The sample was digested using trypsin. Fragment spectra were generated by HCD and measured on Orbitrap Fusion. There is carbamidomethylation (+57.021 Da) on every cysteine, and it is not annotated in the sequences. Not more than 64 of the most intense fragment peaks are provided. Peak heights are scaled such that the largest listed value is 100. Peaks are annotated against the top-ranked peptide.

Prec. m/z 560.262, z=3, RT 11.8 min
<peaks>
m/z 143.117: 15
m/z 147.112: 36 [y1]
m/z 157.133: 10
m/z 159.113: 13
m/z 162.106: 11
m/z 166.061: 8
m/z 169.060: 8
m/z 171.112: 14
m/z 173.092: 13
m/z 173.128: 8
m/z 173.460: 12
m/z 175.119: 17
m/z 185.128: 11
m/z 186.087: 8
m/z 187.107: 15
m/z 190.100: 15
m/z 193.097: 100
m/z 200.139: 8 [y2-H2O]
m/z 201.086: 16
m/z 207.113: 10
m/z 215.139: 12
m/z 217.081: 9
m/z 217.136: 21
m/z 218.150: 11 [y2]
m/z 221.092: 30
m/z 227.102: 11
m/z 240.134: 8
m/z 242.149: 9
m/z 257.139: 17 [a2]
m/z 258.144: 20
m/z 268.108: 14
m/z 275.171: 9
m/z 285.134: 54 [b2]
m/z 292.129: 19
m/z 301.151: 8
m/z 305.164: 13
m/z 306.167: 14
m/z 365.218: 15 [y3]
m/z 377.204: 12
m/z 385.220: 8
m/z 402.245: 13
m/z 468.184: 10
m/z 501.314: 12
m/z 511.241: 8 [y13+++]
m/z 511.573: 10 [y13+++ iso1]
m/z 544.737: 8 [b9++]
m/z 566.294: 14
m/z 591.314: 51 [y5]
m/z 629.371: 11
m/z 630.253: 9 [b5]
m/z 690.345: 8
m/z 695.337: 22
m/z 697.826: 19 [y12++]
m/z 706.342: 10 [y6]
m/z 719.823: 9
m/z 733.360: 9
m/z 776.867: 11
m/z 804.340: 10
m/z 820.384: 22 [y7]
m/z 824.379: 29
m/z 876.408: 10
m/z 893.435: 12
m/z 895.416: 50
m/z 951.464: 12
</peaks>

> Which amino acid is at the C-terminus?
Lysine, K.

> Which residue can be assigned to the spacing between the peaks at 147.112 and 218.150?
Taking the difference yields 71.038, in agreement with alanine (A), residue mass 71.037.

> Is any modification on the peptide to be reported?
The answer is no.

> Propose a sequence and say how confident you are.
FHSEETKNDPEFAK
Confidence: very high, 99%
Close rivals: nothing close